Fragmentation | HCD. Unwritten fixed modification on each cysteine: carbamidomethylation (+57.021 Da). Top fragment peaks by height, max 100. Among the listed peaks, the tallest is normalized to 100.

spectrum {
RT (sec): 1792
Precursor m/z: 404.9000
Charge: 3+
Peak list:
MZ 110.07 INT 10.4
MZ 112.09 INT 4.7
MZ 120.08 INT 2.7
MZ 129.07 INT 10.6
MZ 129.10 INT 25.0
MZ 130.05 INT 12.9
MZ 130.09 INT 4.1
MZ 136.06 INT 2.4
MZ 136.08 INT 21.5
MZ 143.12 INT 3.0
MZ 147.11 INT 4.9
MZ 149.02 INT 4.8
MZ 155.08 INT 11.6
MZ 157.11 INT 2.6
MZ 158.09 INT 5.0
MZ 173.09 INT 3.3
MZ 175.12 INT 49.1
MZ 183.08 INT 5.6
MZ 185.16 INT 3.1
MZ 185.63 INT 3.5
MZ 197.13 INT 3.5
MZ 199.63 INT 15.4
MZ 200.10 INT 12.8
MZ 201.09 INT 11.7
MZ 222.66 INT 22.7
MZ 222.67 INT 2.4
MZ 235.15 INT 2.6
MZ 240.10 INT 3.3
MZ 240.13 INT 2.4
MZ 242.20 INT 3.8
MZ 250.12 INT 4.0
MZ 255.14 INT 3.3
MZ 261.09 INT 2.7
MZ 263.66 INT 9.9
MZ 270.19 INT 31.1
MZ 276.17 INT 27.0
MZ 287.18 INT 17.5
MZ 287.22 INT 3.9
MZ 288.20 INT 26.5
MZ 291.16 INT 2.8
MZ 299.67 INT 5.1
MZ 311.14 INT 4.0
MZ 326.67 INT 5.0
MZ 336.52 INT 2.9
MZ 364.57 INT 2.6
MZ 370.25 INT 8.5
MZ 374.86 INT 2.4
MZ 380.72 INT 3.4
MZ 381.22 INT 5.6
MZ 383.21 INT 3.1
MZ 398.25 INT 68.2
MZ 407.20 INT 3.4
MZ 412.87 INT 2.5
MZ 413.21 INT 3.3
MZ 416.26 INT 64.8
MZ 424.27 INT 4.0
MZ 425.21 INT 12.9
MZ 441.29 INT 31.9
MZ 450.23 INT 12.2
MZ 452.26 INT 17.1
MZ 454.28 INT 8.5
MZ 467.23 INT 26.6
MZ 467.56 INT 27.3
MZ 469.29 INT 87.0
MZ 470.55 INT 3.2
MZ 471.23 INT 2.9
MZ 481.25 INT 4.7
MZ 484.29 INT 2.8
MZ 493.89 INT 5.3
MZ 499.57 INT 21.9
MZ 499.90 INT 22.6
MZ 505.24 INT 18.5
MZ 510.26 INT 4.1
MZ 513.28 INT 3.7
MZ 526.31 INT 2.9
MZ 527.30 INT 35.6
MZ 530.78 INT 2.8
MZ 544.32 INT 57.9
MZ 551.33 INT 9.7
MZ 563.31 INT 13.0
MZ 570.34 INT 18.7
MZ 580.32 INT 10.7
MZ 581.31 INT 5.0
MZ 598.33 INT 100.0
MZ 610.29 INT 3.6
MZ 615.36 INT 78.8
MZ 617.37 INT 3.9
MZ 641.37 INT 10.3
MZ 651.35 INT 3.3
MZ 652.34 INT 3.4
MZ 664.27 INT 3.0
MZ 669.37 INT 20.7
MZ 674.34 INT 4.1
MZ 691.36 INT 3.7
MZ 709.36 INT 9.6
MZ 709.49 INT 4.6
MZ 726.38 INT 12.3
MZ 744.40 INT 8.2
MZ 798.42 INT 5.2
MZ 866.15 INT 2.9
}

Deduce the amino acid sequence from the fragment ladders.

The 3+ precursor at m/z 404.9000 corresponds to a neutral mass of 1211.678 Da.

The y ladder begins at 19.018 (water plus a proton) and is read from the C-terminus:
y1 175.12: +156.10 = R
y2 288.20: +113.08 = L/I
y3 416.26: +128.06 = Q
y4 544.32: +128.06 = Q
y5 615.36: +71.04 = A
y6 744.40: +129.04 = E
From the end of the y ladder to the whole peptide (MH+): 468.29 = residues not identified by this step

Start at 1.007 (a proton) and follow the b series from the N-terminus:
b2 270.19: +269.18 = a gap consistent with L/I + R
b3 398.25: +128.06 = Q
b4 469.29: +71.04 = A
b5 598.33: +129.04 = E
b6 669.37: +71.04 = A

That gives {269.18}QAEAQQLR; these steps do not settle the rest. Read L as L or I.

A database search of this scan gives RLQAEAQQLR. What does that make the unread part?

RL weighs 269.185, for the gap of 269.18.
The whole peptide comes to 1211.673 Da, against 1211.678 measured.

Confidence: 99%
Fragment matches: {"y1": 175.12, "y2": 288.20, "y3": 416.26, "y4": 544.32, "y5": 615.36, "y6": 744.40, "b2": 270.19, "b3": 398.25, "b3^2": 199.63, "b4": 469.29, "b4^2": 235.15, "b5": 598.33, "b5^2": 299.67, "b6": 669.37, "y1-18": 157.11, "y1-17": 158.09, "y4-17": 527.30, "y6-18": 726.38, "b3-17": 381.22, "b4-17": 452.26, "b5-18": 580.32, "b5-17": 581.31, "b5-17^2": 291.16, "b6-18": 651.35, "b6-17": 652.34, "b6-17^2": 326.67, "a2": 242.20, "a3": 370.25, "a4": 441.29, "a5": 570.34, "a6": 641.37, "internal AE-28": 173.09, "internal AE-18": 183.08, "internal QA": 200.10, "internal AE": 201.09, "imm(R-17)": 112.09}